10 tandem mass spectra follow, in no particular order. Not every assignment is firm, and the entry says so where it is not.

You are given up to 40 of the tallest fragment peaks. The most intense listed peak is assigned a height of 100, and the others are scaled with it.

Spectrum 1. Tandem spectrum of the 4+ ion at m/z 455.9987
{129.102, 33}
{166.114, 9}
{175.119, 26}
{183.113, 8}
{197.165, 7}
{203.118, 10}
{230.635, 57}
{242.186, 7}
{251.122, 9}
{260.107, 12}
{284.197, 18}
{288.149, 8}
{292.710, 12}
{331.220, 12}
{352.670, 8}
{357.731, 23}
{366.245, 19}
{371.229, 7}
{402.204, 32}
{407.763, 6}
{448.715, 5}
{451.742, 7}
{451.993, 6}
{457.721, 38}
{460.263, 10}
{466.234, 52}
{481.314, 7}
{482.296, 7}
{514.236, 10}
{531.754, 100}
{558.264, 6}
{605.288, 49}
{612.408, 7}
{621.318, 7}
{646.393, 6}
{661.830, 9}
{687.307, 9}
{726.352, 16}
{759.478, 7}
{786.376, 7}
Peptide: KLKEIFMQVEDERR, probability 99%
Explained intensity: 75%
Fragment assignments:
- y8^2, 531.754
- y3^2, 230.635
- y7^2, 466.234
- y9^2, 605.288
- y7-NH3^2, 457.721
- y6^2, 402.204
- y1, 175.119
- y11^2, 726.352
- y2, 331.220
- MQ internal, 260.107
- y3, 460.263
- y10^2, 661.830
- y5-NH3, 687.307
- y2^2, 166.114
- y5^2, 352.670
- y4^2, 288.149
- b4-NH3, 482.296
- b2, 242.186
- y6-NH3, 786.376
- precursor-NH3^4, 451.742
- b5, 612.408
- LKE internal, 371.229
- b6, 759.478
- b4-H2O, 481.314
- precursor-NH3^4 13C, 451.993
- y4-NH3, 558.264

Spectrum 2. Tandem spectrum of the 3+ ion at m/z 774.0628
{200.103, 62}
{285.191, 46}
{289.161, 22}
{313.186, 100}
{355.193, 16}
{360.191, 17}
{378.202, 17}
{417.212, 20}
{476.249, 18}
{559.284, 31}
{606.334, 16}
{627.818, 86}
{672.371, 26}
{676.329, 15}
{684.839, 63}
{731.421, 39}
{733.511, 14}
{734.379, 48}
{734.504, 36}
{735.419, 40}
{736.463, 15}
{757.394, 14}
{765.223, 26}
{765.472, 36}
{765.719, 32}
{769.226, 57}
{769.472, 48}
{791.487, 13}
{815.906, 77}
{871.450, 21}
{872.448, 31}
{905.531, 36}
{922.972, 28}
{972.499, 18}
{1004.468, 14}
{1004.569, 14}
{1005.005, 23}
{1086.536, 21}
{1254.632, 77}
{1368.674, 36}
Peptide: [+43.0058]-VGLYTIYVNPANTHQFAVGGR, probability 99%
Explained intensity: 64%
Fragment assignments:
- b3, 313.186
- y12^2, 627.818
- y15^2, 815.906
- y12, 1254.632
- y13^2, 684.839
- b2, 200.103
- y14^2, 734.379
- a3, 285.191
- y13, 1368.674
- b5-H2O, 559.284
- y16^2, 872.448
- y17^2, 922.972
- b6-H2O, 672.371
- y3, 289.161
- y10, 1086.536
- y8, 871.450
- b4, 476.249
- y9, 972.499
- LYT-H2O internal, 360.191
- LYT internal, 378.202
- y6, 606.334
- y13-NH3^2, 676.329

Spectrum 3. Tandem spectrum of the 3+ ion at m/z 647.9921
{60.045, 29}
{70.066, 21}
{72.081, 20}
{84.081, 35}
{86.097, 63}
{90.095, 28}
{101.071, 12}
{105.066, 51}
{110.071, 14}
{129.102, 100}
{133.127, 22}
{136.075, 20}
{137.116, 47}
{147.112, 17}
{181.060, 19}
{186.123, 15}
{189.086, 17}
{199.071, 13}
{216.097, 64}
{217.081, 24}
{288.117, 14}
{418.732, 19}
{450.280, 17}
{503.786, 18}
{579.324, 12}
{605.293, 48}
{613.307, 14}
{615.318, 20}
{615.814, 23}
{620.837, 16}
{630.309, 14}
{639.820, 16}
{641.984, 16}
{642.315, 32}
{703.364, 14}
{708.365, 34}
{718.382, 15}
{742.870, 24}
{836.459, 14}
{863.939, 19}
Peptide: SQNKEDYAGLKEEFRK, probability 99%
Explained intensity: 56%
Fragment assignments:
- y1-H2O, 129.102
- b2, 216.097
- imm L/I, 86.097
- imm K-NH3, 84.081
- y5, 708.365
- precursor-NH3^3, 642.315
- a1, 60.045
- y12^2, 742.870
- imm Y, 136.075
- y6^2, 418.732
- y14^2, 863.939
- y8^2, 503.786
- y3, 450.280
- y1, 147.112
- y10^2, 620.837
- precursor-H2O^3, 641.984
- y6, 836.459
- b2-NH3, 199.071
- y4, 579.324
- imm Q, 101.071

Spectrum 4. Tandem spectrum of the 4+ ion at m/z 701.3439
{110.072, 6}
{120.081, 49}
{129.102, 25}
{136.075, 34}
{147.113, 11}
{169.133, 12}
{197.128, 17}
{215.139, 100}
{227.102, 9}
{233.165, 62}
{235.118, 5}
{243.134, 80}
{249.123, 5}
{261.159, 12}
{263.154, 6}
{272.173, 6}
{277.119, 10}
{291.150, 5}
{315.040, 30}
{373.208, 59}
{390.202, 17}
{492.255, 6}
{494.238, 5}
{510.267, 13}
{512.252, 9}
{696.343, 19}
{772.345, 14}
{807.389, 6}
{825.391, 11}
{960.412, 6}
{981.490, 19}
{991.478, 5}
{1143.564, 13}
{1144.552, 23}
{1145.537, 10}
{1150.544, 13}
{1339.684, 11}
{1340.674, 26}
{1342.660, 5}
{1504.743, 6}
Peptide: IEFISTMEGYKYPVYGVQ[+0.9840]WHPEK, probability 99%
Explained intensity: 84%
Fragment assignments:
- a2, 215.139
- b2, 243.134
- FI-CO internal, 233.165
- y3, 373.208
- imm F, 120.081
- imm Y, 136.075
- y11, 1340.674
- y1-H2O, 129.102
- y9, 1144.552
- y5, 696.343
- y8, 981.490
- PV internal, 197.128
- b3, 390.202
- y4, 510.267
- y19^2, 1150.544
- PV-CO internal, 169.133
- FI internal, 261.159
- y1, 147.113
- y6, 825.391
- EF internal, 277.119
- PE internal, 227.102
- GYKY internal, 512.252
- y6-H2O, 807.389
- imm H, 110.072
- y4-H2O, 492.255
- EF-CO internal, 249.123
- HP internal, 235.118

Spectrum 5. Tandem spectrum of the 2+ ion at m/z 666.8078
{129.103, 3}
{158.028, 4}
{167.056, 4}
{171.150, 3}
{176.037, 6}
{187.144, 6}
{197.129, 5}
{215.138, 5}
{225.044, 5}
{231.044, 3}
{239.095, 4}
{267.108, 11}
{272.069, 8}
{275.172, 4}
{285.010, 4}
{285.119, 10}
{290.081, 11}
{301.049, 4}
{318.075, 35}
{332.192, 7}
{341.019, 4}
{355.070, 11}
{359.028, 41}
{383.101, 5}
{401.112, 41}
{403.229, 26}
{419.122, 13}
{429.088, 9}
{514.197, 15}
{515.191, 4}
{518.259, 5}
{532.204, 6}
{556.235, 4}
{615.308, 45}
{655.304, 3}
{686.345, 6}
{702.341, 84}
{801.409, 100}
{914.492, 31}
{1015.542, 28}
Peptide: [+43.0058]-NC[+57.0215]TIVSPDAGGAK, probability 90%
Explained intensity: 57%
Fragment assignments:
- y9, 801.409
- y8, 702.341
- y7, 615.308
- y10, 914.492
- y11, 1015.542
- y5, 403.229
- y4, 332.192
- TI-CO internal, 187.144
- TI-H2O internal, 197.129
- TI internal, 215.138
- y6, 518.259
- y3, 275.172
- b4-NH3, 515.191
- y1-H2O, 129.103

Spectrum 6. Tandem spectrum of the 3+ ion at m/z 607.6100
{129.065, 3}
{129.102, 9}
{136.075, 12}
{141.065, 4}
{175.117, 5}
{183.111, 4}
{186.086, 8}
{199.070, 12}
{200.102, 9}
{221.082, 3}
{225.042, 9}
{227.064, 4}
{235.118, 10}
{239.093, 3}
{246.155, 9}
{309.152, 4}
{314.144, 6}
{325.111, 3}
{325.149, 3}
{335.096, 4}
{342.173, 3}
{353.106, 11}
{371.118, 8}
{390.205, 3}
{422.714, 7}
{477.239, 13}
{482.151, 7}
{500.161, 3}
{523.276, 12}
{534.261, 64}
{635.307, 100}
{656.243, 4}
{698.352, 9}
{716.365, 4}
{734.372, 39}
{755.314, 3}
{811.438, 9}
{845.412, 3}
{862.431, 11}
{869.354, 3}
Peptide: EDGSEVGVGGAQ[+0.9840]VTGSNTR, probability 50% / EDGSEVGVGGAQVTGSNTR with an M+1 precursor, probability 35%
Fragment assignments, taking the likeliest candidate:
- y6, 635.307
- y5, 534.261
- y7, 734.372
- y4, 477.239
- GGA internal, 186.086
- b4-H2O, 371.118
- y1, 175.117
- b2-H2O, 227.064
- y6-H2O^2, 309.152
- y7-H2O, 716.365
- b7-H2O, 656.243
- b5-H2O, 500.161
- b8-H2O, 755.314
- y3, 390.205
- y8-H2O, 845.412
- GA internal, 129.065
- b10-H2O, 869.354

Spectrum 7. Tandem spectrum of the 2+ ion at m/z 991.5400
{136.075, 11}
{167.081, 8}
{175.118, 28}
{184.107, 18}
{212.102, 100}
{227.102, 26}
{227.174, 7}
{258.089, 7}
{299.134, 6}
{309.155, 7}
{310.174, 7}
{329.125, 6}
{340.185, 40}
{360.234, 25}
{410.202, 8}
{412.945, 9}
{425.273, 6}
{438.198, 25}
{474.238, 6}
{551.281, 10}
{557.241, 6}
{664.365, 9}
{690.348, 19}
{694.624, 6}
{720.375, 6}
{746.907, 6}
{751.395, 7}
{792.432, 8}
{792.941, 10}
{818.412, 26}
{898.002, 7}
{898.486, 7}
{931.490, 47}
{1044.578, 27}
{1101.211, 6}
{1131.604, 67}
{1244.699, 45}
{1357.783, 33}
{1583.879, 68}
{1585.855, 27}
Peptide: VSPNPELLSLLQNSEGKR with an M+1 precursor, probability 90%
Explained intensity: 82%
Fragment assignments:
- PN internal, 212.102
- y14, 1583.879
- y10, 1131.604
- y8, 931.490
- y11, 1244.699
- PEL internal, 340.185
- y12, 1357.783
- y1, 175.118
- y9, 1044.578
- PE internal, 227.102
- y7, 818.412
- y3, 360.234
- PNPE internal, 438.198
- y6, 690.348
- PN-CO internal, 184.107
- PNPEL internal, 551.281
- PNPELL internal, 664.365
- y14^2, 792.432
- y16^2, 898.002
- LL internal, 227.174
- PNP internal, 309.155
- SPN internal, 299.134

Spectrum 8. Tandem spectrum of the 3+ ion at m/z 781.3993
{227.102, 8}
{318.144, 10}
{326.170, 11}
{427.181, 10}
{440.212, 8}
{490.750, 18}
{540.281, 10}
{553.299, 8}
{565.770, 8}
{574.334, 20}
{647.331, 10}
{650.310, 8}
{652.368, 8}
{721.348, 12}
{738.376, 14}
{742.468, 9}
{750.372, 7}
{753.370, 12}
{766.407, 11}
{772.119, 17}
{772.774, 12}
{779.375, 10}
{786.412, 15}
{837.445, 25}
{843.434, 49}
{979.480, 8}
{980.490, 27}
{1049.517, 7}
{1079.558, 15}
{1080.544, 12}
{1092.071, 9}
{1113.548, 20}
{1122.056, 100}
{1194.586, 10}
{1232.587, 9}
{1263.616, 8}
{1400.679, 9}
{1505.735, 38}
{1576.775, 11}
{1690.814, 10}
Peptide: [+42.0106]-GPKVDINAPDVDVQGPDWHLK, probability 90%
Explained intensity: 37%
Fragment assignments:
- y13, 1505.735
- y8, 980.490
- b8, 837.445
- y8^2, 490.750
- y9, 1079.558
- y13^2, 753.370
- y14, 1576.775
- b7, 766.407
- PDVD internal, 427.181
- y9^2, 540.281
- y15, 1690.814
- y10, 1194.586
- y11^2, 647.331
- b6, 652.368
- b12, 1263.616
- b10, 1049.517

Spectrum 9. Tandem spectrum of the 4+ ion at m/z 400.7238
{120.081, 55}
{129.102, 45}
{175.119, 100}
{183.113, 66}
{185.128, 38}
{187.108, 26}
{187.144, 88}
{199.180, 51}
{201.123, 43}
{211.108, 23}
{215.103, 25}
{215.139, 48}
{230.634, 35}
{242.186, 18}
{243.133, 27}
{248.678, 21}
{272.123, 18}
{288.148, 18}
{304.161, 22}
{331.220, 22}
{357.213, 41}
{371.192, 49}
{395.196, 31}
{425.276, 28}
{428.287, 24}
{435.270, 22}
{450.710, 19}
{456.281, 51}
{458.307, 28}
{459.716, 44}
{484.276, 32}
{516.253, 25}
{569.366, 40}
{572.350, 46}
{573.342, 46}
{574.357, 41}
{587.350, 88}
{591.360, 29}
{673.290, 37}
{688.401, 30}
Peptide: LKDVLLQ[+0.9840]VDDERR, probability 99%
Explained intensity: 31%
Fragment assignments:
- y1, 175.119
- b4, 456.281
- y7^2, 459.716
- b3, 357.213
- b5, 569.366
- y5-NH3, 673.290
- y3^2, 230.634
- y6^2, 395.196
- a4, 428.287
- y2, 331.220
- y7-H2O^2, 450.710
- b2, 242.186
- y4^2, 288.148

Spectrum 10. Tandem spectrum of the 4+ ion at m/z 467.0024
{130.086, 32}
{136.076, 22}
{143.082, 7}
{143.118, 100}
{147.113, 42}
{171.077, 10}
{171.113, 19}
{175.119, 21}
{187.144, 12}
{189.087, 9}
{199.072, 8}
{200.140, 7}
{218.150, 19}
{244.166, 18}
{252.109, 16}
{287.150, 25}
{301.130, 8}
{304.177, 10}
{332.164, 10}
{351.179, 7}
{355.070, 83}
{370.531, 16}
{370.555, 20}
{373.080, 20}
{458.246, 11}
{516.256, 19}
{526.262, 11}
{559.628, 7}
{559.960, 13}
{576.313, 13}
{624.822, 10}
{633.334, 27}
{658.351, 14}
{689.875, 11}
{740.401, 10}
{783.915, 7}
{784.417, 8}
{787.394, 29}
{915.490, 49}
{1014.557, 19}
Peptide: AVQSTINHVKEERPEK, probability 99%
Explained intensity: 55%
Fragment assignments:
- a2, 143.118
- y7, 915.490
- y1, 147.113
- y1-NH3, 130.086
- y6, 787.394
- y10^2, 633.334
- y8, 1014.557
- b2, 171.113
- NH internal, 252.109
- y5, 658.351
- y9^2, 576.313
- y11^2, 689.875
- y7^2, 458.246
- ST-H2O internal, 171.077
- y10-NH3^2, 624.822
- y12^2, 740.401
- ST internal, 189.087
- y13^2 13C, 784.417
- NHV internal, 351.179
- y13^2, 783.915

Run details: The specimen is from Homo sapiens. The protein sample was treated with trypsin for digestion. The fragments were produced by HCD.